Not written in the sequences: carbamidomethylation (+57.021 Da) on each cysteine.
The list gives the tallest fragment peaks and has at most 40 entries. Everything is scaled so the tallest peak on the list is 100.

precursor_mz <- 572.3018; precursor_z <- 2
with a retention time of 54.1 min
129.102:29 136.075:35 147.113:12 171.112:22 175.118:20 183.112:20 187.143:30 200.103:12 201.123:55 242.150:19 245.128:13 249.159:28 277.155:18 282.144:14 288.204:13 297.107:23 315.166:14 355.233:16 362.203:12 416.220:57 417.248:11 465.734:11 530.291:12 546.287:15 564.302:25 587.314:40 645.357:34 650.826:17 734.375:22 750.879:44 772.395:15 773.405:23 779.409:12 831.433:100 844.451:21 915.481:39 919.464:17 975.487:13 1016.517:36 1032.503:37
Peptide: EVAAQVEELR (prob. 0.99)
PTMs: none; Elemental formula: C48H82N14O18; Mass error: -3.6 ppm; Intensity explained: 26%; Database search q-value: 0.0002; Residues whose order the peaks leave open: E1-V2
Assignments: 175.118 y1; 201.123 a2; 242.150 internal VAA; 282.144 b3-H2O; 288.204 y2; 417.248 y3; 546.287 y4; 645.357 y5; 773.405 y6; 844.451 y7; 915.481 y8

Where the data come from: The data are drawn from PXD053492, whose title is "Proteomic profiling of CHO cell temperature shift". The material is from Cricetulus griseus. Sample conditions: strain: CHO-K1 (monoclonal antibody producing); material: cells; medium: SFM-II; treatment: temperature shift to 31 °C. Enzyme: trypsin. Instrument: Orbitrap Eclipse; fragmentation: HCD.